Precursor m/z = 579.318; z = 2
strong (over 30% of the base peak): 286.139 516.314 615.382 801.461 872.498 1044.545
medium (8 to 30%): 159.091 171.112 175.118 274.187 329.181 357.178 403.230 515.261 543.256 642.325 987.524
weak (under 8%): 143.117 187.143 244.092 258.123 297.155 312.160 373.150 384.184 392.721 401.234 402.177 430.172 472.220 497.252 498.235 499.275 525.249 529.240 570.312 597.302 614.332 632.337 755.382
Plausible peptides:
* LGDAWVLEVR 99%
PTMs: none | Bond coverage: 9 of 9 | Observed mass: 1156.621 Da
Annotation: 143.12 a2, 159.09 immonium W, 171.11 b2, 175.12 y1, 244.09 internal GDA, 258.12 internal AW, 274.19 y2, 286.14 b3, 329.18 a4, 357.18 b4, 373.15 internal DAW, 392.72 y6-NH3 2+, 401.23 y6 2+, 403.23 y3, 430.17 internal GDAW, 472.22 internal DAWV, 515.26 a5, 516.31 y4, 525.25 b5-H2O, 543.26 b5, 570.31 precursor-H2O 2+, 614.33 a6, 615.38 y5, 642.33 b6, 801.46 y6, 872.50 y7, 987.52 y8, 1044.55 y9

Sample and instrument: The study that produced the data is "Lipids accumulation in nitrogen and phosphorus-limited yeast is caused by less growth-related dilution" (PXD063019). Species listed for the study: Yarrowia lipolytica and Rhodotorula toruloides. Recorded for this sample: strain: IFO0880; material: cells; method: label-free data-dependent acquisition, Orbitrap Fusion Lumos. The digest was prepared with trypsin. Peptides were fragmented with HCD.